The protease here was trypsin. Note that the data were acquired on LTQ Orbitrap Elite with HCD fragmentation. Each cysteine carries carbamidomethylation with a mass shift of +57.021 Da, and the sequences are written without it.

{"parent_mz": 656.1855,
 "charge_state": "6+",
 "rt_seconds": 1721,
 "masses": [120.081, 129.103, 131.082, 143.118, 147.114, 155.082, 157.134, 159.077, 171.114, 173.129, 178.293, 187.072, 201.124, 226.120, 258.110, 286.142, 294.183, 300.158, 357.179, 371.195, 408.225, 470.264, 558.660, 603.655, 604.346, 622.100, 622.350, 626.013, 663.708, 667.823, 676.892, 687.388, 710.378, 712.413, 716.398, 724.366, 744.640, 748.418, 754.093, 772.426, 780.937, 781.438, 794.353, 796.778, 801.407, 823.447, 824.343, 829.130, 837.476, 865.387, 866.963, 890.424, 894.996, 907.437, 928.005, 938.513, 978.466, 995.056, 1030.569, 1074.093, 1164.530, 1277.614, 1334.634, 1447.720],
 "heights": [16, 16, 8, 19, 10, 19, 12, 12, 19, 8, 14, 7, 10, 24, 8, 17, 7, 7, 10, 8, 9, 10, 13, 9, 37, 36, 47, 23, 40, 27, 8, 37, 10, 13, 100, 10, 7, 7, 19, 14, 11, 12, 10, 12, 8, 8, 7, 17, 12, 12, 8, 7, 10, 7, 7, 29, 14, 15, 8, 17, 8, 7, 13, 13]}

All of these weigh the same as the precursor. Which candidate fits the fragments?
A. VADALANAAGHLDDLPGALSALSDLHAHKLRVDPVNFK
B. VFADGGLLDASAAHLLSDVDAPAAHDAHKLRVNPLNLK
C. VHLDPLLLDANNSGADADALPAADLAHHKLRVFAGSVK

Which one? A, VADALANAAGHLDDLPGALSALSDLHAHKLRVDPVNFK.

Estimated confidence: secure, 99%
What each peak is: y1 at 147.11, y2 at 294.18, y3 at 408.23, y5 at 604.35, y11^2 at 676.89, y12^2 at 712.41, y13^2 at 780.94, y14^2 at 837.48, y14^3 at 558.66, y15^2 at 895.00, y16^2 at 938.51, y16^3 at 626.01, y17^2 at 995.06, y17^3 at 663.71, y18^2 at 1030.57, y18^3 at 687.39, y19^2 at 1074.09, y19^3 at 716.40, y20^3 at 754.09, y22^3 at 796.78, y23^3 at 829.13, b2 at 171.11, b3 at 286.14, b4 at 357.18, b5 at 470.26, b14 at 1334.63, b14^2 at 667.82, b15 at 1447.72, b15^2 at 724.37, b17^2 at 801.41, y1-H2O at 129.10, y13-NH3^2 at 772.43, a2 at 143.12, SA-CO internal at 131.08, PG internal at 155.08, SA internal at 159.08, LS-CO internal at 173.13, AD internal at 187.07, LS internal at 201.12, PGA internal at 226.12, ADA internal at 258.11, DAL internal at 300.16, ADAL internal at 371.20, imm F at 120.08, y13^2 isotope at 781.44